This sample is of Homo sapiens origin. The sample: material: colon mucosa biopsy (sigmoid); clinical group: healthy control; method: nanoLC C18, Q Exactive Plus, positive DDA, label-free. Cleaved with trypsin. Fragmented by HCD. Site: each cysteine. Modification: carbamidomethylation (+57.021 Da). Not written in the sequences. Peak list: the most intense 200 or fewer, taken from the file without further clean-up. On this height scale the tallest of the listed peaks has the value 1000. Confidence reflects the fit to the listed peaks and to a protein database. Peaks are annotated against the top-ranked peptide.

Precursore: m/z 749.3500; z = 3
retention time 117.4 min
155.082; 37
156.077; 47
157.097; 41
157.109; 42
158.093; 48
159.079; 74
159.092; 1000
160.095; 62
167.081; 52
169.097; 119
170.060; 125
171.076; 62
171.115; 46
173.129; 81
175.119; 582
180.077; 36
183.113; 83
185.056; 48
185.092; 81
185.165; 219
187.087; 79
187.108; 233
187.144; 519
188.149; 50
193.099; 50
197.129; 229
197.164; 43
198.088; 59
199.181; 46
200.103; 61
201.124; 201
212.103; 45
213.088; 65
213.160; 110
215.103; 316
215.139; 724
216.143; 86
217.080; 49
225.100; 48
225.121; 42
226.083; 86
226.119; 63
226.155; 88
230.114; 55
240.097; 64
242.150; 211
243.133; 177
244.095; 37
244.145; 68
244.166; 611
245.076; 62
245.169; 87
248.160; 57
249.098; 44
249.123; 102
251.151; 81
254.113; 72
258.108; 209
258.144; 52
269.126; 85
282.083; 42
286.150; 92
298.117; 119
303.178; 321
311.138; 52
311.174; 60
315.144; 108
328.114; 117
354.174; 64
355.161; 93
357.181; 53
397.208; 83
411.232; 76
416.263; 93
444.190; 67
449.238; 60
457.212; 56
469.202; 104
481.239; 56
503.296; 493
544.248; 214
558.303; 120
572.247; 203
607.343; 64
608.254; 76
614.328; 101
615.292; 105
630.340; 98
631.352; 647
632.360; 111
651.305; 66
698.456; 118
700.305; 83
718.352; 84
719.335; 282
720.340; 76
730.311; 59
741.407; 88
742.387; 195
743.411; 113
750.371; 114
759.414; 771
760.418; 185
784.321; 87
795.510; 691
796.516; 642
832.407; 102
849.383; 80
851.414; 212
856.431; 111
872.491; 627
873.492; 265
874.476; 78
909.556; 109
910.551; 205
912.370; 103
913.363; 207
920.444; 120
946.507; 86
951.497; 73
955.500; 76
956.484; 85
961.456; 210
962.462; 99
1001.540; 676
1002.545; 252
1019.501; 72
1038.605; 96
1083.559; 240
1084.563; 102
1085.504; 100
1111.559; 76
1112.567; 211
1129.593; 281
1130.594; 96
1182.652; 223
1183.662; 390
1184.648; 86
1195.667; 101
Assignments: imm(W) (159.092), y6 (759.414), y8 (1001.540), y5 (631.352), y7 (872.491), y1 (175.119), y4 (503.296), y2 (303.178), y9 (1129.593), y7 13C (873.492), y8 13C (1002.545), y9-NH3 (1112.567), b8-H2O (913.363), y6-NH3 (742.387), y6 13C (760.418), y5 13C (632.360), b4-H2O (469.202), y5-NH3 (614.328), y9 13C (1130.594), y3 (416.263), b3-NH3 (355.161), y2-NH3 (286.150), y6-H2O (741.407), b7-H2O (784.321), b2-H2O (226.083), int. EWQ (444.190), b3-H2O (354.174), imm(W) 13C (160.095), y1-NH3 (158.093), y1-H2O (157.109), b2 (244.095)
Hits: {"Q[Deamidated]NKDDEAEWQELQQSIQR": "50%", "QN[Deamidated]KDDEAEWQELQQSIQR": "25%", "QNKDDEAEWQELQQSIQR selected as M+1": "15%", "QNKDDEAEWQ[Deamidated]ELQQSIQR": "10%"}
Measured neutral mass: 2245.028 Da